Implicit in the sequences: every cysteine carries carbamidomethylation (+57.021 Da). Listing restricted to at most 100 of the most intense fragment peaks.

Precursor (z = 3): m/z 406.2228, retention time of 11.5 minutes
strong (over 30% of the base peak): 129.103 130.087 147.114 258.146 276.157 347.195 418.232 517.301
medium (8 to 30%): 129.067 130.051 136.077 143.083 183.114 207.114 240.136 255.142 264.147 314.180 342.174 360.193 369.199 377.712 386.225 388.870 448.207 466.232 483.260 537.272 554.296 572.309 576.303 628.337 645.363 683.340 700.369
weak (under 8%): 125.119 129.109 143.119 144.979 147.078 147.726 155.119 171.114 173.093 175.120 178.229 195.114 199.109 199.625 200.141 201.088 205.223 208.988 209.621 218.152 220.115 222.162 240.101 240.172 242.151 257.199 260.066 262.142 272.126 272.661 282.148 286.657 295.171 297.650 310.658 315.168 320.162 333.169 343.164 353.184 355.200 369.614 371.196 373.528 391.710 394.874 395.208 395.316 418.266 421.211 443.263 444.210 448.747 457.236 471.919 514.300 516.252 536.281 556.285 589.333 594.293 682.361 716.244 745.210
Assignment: KKDAEQVAAEK - 99%
Modifications: none; Elemental formula: C51H89N15O19; Explained intensity: 59%; Protein: Perilipin-4-like isoform X1 (LOC113502218, A0A7E5WFK9); Position in protein: 24-34; Protein's organism: Trichoplusia ni; Measured neutral mass: 1215.647 Da; Residues whose order the peaks leave open: D3-A4
Peak labels:
- 129.103: b2++
- 130.087: y1-NH3
- 143.083: internal-AA
- 143.119: internal-VA-CO
- 147.114: y1
- 171.114: internal-VA
- 173.093: internal-AE-CO
- 201.088: internal-AE
- 209.621: y4++
- 240.172: b2-NH3
- 242.151: internal-VAA
- 257.199: b2
- 258.146: y2-H2O
- 272.126: internal-AAE
- 276.157: y2
- 286.657: b5++
- 314.180: y6-H2O++
- 315.168: internal-KDA
- 342.174: b6-NH3++
- 347.195: y3
- 355.200: b3-NH3
- 371.196: internal-VAAE
- 391.710: b7-NH3++
- 418.232: y4
- 443.263: b4
- 444.210: internal-KDAE
- 517.301: y5
- 554.296: b5-H2O
- 572.309: b5
- 628.337: y6-NH3
- 645.363: y6
- 682.361: b6-H2O
- 683.340: b6-NH3
- 700.369: b6

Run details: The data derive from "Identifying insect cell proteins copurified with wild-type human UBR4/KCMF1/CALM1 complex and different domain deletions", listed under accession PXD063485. The sample analysed here came from Trichoplusia ni. Experimental condition: strain: High Five cells; material: purified recombinant human UBR4/KCMF1/CALM1 complex with copurified insect proteins; extract: HisTrap affinity and size-exclusion purification. Digestion: trypsin. Run on Orbitrap Exploris 480, fragmented with HCD.